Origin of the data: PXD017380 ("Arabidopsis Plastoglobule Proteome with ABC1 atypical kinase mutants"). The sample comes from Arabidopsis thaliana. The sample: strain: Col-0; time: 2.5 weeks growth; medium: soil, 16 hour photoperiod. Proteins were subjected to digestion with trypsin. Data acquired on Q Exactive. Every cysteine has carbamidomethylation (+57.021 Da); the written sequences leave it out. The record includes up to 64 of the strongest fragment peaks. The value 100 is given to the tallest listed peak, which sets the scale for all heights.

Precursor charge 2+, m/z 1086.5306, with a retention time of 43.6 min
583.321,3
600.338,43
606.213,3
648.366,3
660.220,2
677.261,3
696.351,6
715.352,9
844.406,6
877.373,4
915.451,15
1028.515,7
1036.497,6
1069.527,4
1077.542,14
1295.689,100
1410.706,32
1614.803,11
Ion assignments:
877.373 → y7
1077.542 → prec-H2O++
1295.689 → b11
1410.706 → b12
1614.803 → b14
Top hit: KVEDTKPKTHMDFGYTM(+15.99)K [tentative]
Measured neutral mass: 2171.047 Da